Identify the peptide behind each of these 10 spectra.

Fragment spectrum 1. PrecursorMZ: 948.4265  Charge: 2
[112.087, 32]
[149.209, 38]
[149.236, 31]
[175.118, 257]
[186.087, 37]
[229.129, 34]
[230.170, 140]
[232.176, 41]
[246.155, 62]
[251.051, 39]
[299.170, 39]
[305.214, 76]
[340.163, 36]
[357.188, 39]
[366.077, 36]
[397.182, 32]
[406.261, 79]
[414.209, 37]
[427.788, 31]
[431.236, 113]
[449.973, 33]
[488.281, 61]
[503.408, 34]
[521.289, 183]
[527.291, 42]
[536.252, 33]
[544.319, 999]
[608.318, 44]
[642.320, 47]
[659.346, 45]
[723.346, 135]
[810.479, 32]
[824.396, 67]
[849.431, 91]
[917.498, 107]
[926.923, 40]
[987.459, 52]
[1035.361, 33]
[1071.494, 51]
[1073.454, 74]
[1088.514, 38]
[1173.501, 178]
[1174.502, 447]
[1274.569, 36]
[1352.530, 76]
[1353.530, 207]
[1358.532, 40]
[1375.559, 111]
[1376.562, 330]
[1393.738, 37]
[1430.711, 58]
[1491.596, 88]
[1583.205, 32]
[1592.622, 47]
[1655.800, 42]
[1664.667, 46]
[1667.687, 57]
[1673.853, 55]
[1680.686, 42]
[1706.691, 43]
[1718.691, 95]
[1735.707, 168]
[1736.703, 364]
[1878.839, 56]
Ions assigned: 544.319 -> y5; 175.118 -> y1; 521.289 -> b2; 1173.501 -> y10; 723.346 -> b4; 431.236 -> y4; 1375.559 -> y12; 406.261 -> b1; 305.214 -> whole tag; 1352.530 -> b9; 824.396 -> b5; 246.155 -> y2; 987.459 -> b6; 642.320 -> y6-17; 659.346 -> y6; 608.318 -> b3; 527.291 -> y5-17; 1358.532 -> y12-17; 299.170 -> int. IGQ; 357.188 -> y3-17; 251.051 -> int. TC[+45.9877]; 1088.514 -> b7; 186.087 -> int. GQ; 414.209 -> y4-17; 366.077 -> int. TC[+45.9877]D; 229.129 -> y2-17; 112.087 -> R-17 immonium
Possible peptides:
#1 [+304.2071]-TDSDTYTC[+45.9877]DIGQAR | 0.90

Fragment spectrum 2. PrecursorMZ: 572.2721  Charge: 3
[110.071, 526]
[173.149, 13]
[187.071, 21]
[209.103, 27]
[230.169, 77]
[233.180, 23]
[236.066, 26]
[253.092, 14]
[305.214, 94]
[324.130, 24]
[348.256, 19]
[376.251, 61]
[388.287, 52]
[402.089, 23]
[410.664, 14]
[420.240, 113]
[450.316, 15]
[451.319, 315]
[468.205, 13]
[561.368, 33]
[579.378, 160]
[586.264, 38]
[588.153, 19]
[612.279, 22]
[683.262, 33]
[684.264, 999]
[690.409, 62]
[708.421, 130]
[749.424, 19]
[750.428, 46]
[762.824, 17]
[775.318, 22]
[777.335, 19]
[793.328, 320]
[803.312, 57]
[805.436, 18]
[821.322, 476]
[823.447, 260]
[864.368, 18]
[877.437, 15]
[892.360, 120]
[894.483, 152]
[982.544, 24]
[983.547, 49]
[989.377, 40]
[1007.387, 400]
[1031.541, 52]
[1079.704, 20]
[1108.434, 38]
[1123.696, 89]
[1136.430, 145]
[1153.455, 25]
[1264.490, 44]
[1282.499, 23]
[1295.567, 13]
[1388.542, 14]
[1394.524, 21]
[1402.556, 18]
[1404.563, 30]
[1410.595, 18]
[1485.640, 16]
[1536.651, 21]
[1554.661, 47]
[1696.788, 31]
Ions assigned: 684.264 -> b3; 110.071 -> H immonium; 821.322 -> b4; 1007.387 -> b6; 793.328 -> a4; 451.319 -> y1; 823.447 -> y4; 579.378 -> y2; 894.483 -> y5; 1136.430 -> b7; 708.421 -> y3; 892.360 -> b5; 420.240 -> b1; 305.214 -> whole tag; 690.409 -> y3-18; 803.312 -> b4-18; 1031.541 -> y6; 1264.490 -> b8; 989.377 -> b6-18; 1108.434 -> a7; 561.368 -> y2-18; 209.103 -> int. HA; 324.130 -> int. DHA; 402.089 -> int. C[+45.9877]DH; 187.071 -> int. AD; 864.368 -> a5; 805.436 -> y4-18; 253.092 -> int. DH; 1295.567 -> y8
Possible peptides:
#1 [+304.2071]-DC[+45.9877]DHADEQK[+304.2071] | 0.90

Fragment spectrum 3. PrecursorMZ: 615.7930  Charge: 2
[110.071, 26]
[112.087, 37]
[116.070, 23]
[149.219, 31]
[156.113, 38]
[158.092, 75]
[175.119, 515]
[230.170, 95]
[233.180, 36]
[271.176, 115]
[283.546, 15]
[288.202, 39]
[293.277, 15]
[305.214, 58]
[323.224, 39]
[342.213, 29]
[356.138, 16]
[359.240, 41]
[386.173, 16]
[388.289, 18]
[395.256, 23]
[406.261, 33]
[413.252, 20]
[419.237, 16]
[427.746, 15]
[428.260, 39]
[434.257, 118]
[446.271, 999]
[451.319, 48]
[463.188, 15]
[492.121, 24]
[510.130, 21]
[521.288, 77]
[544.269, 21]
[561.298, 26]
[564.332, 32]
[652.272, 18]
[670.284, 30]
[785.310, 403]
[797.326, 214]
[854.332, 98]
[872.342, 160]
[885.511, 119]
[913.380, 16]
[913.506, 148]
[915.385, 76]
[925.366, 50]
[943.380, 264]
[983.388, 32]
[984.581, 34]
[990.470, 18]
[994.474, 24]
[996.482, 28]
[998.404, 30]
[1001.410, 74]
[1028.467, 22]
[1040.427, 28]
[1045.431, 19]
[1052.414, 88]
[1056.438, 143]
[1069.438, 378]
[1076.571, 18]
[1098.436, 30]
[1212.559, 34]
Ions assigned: 446.271 -> y4; 175.119 -> y1; 785.310 -> b4; 943.380 -> b6; 797.326 -> y7; 872.342 -> b5; 434.257 -> b1; 271.176 -> y2-17; 854.332 -> b5-18; 521.288 -> b2; 915.385 -> a6; 158.092 -> y1-17; 305.214 -> whole tag; 925.366 -> b6-18; 359.240 -> y3; 288.202 -> y2; 428.260 -> y4-18; 112.087 -> R-17 immonium; 406.261 -> a1; 670.284 -> b3; 342.213 -> y3-17; 561.298 -> y5; 544.269 -> y5-17; 652.272 -> b3-18
Possible peptides:
#1 [+304.2071]-ESC[+45.9877]DSALR | 0.90

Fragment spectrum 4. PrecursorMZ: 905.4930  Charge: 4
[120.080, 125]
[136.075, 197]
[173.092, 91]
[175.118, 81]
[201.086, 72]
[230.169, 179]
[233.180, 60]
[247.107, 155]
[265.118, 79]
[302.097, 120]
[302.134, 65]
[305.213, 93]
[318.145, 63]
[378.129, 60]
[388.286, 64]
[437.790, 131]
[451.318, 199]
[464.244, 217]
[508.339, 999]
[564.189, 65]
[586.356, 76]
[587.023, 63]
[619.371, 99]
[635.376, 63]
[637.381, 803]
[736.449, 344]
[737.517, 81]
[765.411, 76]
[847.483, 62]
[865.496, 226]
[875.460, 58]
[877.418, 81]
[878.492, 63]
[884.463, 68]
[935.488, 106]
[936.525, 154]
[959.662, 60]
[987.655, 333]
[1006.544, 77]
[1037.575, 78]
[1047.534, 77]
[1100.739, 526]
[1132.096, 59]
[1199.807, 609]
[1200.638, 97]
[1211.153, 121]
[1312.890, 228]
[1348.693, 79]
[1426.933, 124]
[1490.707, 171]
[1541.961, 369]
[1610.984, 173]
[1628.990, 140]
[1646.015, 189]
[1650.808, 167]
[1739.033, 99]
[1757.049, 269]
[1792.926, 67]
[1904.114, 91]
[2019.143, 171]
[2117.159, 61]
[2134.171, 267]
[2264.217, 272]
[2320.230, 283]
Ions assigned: 508.339 -> y2; 637.381 -> y3; 1199.807 -> b5; 1100.739 -> b4; 1541.961 -> b8; 736.449 -> y4; 987.655 -> b3; 2320.230 -> b15; 1757.049 -> b10; 2134.171 -> b13; 1312.890 -> b6; 865.496 -> y5; 451.318 -> y1; 136.075 -> Y immonium; 1610.984 -> b9-18; 2019.143 -> b12; 247.107 -> int. YT-18; 936.525 -> y6; 1628.990 -> b9; 437.790 -> b2^2; 120.080 -> F immonium; 1426.933 -> b7; 302.097 -> int. DEG; 1739.033 -> b10-18; 619.371 -> y3-18; 1200.638 -> y8; 305.213 -> whole tag; 173.092 -> int. TA; 1904.114 -> b11; 737.517 -> b1; 265.118 -> int. YT; 1037.575 -> y7; 586.356 -> b10^3; 201.086 -> int. AE; 302.134 -> int. TAE; 635.376 -> b11^3; 847.483 -> y5-18; 2117.159 -> b13-17; 378.129 -> int. FDD; 959.662 -> a3
Possible peptides:
#1 [TMTpro]-K[TMTpro]HILVINDSQFDDEGVYTAEVEGK[TMTpro] | 0.99
Elemental formula: C143[13C]21H259N33[15N]6O51
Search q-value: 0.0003

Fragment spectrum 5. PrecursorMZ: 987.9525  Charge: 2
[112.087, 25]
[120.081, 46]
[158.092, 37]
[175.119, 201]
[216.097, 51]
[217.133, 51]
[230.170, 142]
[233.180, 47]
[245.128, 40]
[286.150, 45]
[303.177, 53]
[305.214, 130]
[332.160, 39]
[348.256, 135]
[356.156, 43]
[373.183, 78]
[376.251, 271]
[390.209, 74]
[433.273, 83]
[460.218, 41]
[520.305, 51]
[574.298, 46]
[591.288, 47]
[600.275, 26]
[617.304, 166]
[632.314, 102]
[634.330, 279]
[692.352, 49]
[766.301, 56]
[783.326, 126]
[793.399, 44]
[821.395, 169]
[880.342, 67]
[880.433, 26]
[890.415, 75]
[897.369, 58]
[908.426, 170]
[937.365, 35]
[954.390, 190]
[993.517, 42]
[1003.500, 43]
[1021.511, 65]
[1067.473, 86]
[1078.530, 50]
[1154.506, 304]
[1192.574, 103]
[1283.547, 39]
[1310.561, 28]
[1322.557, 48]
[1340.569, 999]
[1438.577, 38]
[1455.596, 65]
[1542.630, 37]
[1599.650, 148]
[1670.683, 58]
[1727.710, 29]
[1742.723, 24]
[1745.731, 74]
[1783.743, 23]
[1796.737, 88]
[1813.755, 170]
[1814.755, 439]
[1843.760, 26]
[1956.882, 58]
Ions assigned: 1340.569 -> y12; 1154.506 -> y10; 634.330 -> y5; 376.251 -> b1; 175.119 -> y1; 954.390 -> y8; 908.426 -> b7; 821.395 -> b6; 617.304 -> y5-17; 1599.650 -> y15; 348.256 -> a1; 305.214 -> whole tag; 783.326 -> y6; 1192.574 -> b10; 1067.473 -> y9; 433.273 -> b2; 373.183 -> y3-17; 890.415 -> b7-18; 390.209 -> y3; 880.342 -> y7-17; 1021.511 -> b8; 1455.596 -> y13; 897.369 -> y7; 766.301 -> y6-17; 303.177 -> y2; 216.097 -> int. SQ; 520.305 -> b3; 217.133 -> int. PF-28; 1078.530 -> b9; 692.352 -> b5; 1322.557 -> y12-18; 120.081 -> F immonium; 286.150 -> y2-17; 793.399 -> a6; 1003.500 -> b8-18; 993.517 -> a8; 460.218 -> int. PFSQ; 245.128 -> int. PF; 1283.547 -> y11; 332.160 -> int. PFS; 1438.577 -> y13-17; 158.092 -> y1-17; 1542.630 -> y14; 937.365 -> y8-17; 880.433 -> a7; 112.087 -> R-17 immonium; 1783.743 -> b15-17
Possible peptides:
#1 [+304.2071]-AGSDGESIGNC[+45.9877]PFSQR | 0.90

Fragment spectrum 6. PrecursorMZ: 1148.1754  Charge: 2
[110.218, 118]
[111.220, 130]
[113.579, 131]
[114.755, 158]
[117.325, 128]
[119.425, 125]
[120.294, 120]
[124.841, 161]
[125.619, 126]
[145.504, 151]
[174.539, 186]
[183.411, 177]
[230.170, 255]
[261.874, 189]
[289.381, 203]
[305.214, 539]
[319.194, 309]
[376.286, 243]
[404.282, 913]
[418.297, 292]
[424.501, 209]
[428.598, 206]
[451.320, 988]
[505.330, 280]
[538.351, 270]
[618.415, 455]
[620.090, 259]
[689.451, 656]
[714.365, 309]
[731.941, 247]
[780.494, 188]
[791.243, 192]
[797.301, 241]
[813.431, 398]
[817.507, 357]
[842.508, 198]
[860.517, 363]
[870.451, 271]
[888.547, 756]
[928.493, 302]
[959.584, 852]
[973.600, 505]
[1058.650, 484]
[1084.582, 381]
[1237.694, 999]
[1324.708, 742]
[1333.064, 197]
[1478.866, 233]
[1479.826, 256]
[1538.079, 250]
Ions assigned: 1237.694 -> y9; 451.320 -> y1; 404.282 -> b1; 959.584 -> b7; 888.547 -> b6; 689.451 -> b4; 305.214 -> whole tag; 1058.650 -> b8; 618.415 -> b3; 817.507 -> b5; 928.493 -> y6; 505.330 -> b2; 376.286 -> a1
Possible peptides:
#1 [+304.2071]-VTLAQAAVPVLC[+45.9877]GSALK[+304.2071] | 0.90

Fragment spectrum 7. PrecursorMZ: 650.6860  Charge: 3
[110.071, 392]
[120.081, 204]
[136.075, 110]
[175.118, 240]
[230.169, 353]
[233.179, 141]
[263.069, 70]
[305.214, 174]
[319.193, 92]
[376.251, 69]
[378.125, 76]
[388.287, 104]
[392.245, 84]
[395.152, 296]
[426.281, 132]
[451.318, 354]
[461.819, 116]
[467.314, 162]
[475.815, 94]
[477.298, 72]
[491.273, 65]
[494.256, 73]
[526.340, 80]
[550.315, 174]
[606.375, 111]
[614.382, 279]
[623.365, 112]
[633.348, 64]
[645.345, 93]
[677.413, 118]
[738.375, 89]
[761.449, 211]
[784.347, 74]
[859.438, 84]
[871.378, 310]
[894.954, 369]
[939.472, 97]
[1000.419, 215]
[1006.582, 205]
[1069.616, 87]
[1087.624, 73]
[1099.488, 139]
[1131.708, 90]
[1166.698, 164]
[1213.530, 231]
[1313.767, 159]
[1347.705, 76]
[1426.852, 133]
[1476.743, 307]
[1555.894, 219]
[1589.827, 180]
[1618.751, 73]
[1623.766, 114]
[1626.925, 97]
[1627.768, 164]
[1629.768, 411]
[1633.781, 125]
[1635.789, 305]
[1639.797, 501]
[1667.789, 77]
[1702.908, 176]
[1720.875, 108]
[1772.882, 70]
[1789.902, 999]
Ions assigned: 871.378 -> y7; 395.152 -> y3; 175.118 -> y1; 1213.530 -> y10; 1555.894 -> b8; 1000.419 -> y8; 120.081 -> F immonium; 305.214 -> whole tag; 1166.698 -> b5; 1313.767 -> b6; 1099.488 -> y9; 1426.852 -> b7; 426.281 -> b2^2; 1626.925 -> b9; 475.815 -> b3^2; 378.125 -> y3-17; 784.347 -> y6
Possible peptides:
#1 [+304.2071]-K[+304.2071]NVESFLEAC[+45.9877]R | 0.90

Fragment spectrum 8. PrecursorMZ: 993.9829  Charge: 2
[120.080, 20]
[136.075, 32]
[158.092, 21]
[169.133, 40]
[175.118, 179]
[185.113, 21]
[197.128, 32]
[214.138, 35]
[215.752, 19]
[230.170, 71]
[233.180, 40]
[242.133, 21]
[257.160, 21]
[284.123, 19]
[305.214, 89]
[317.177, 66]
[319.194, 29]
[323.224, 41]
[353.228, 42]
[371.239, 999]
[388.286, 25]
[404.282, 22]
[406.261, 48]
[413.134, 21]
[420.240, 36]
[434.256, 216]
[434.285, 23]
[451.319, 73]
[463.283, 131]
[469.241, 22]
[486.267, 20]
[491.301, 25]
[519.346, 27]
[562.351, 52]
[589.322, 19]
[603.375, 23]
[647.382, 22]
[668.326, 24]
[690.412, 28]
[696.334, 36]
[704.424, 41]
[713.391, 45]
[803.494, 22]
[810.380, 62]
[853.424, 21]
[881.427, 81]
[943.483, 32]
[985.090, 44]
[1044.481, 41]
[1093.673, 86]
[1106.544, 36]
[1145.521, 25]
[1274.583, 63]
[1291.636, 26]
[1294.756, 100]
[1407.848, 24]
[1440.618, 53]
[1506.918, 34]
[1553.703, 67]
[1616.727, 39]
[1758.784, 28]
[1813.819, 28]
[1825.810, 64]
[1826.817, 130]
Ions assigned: 371.239 -> y3; 434.256 -> b1; 175.118 -> y1; 305.214 -> whole tag; 881.427 -> b5; 1553.703 -> y13; 1274.583 -> b8; 810.380 -> b4; 1440.618 -> y12; 406.261 -> a1; 713.391 -> y6; 353.228 -> y3-18; 1044.481 -> b6; 169.133 -> int. PV-28; 1616.727 -> b11; 696.334 -> b3; 1106.544 -> y9; 136.075 -> Y immonium; 197.128 -> int. PV; 943.483 -> y8; 519.346 -> a2; 1291.636 -> y11; 1145.521 -> b7; 469.241 -> y4-17; 853.424 -> a5; 158.092 -> y1-17; 257.160 -> y2-17; 486.267 -> y4
Possible peptides:
#1 [+304.2071]-EIC[+45.9877]NAYTELNDPVR | 0.90

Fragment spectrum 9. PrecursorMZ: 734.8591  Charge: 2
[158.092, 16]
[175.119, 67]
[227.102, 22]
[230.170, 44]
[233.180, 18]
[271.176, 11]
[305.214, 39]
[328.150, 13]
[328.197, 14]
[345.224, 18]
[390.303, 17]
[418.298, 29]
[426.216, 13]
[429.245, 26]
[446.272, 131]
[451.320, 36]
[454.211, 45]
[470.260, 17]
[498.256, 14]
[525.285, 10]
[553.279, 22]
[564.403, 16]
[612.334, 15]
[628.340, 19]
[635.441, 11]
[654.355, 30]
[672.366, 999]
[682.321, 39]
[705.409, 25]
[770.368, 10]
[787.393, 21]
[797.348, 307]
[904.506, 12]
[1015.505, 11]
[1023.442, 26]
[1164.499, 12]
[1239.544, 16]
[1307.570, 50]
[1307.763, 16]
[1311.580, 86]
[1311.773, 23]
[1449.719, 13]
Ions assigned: 672.366 -> y6; 797.348 -> b4; 446.272 -> y4; 175.119 -> y1; 454.211 -> b1; 305.214 -> whole tag; 682.321 -> b3; 654.355 -> y6-18; 429.245 -> y4-17; 1023.442 -> b6; 227.102 -> int. PE; 553.279 -> b2; 787.393 -> y7; 345.224 -> y3; 158.092 -> y1-17; 498.256 -> int. PETGL; 328.197 -> y3-17; 328.150 -> int. PET; 426.216 -> a1; 1015.505 -> y9; 271.176 -> y2-17; 525.285 -> a2; 770.368 -> y7-17
Possible peptides:
#1 [+304.2071]-C[+45.9877]VEDPETGLR | 0.90

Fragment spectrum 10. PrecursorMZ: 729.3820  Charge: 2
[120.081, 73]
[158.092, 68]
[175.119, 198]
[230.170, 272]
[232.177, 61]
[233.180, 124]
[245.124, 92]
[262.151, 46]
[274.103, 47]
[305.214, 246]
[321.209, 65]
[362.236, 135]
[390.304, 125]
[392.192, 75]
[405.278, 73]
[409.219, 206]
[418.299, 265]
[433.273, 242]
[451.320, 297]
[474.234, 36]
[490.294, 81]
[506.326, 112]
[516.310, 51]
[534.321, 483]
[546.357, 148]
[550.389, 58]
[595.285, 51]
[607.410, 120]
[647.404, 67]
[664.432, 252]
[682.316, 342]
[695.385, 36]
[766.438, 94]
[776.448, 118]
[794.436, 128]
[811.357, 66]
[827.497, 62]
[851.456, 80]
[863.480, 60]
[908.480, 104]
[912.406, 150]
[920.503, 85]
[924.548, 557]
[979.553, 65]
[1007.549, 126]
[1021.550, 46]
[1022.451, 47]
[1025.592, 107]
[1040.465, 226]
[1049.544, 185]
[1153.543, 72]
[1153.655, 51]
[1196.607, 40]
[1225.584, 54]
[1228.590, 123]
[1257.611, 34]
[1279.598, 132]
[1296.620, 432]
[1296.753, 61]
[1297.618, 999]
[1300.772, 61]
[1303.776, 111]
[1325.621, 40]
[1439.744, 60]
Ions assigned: 682.316 -> y6; 418.299 -> b1; 305.214 -> whole tag; 1040.465 -> y9; 409.219 -> y3; 175.119 -> y1; 1049.544 -> b7; 912.406 -> y8; 546.357 -> b2; 390.304 -> a1; 776.448 -> b4; 245.124 -> y2-17; 920.503 -> b6; 392.192 -> y3-17; 120.081 -> F immonium; 158.092 -> y1-17; 647.404 -> b3; 811.357 -> y7; 863.480 -> b5; 595.285 -> y5; 1022.451 -> y9-18; 274.103 -> int. ESG; 262.151 -> y2; 1021.550 -> a7; 1196.607 -> b8
Possible peptides:
#1 [TMTpro]-LQTESGEFSR | 0.99
Elemental formula: C56[13C]7H101N15[15N]2O22
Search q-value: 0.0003

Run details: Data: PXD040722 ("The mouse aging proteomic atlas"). Sample: Mus musculus. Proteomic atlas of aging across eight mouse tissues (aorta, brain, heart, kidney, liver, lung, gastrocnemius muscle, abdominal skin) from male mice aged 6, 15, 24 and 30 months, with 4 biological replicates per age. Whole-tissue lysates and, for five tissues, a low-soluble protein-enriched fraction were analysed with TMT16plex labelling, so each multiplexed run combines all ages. The proteins underwent trypsin digestion. Run on Orbitrap Fusion Lumos.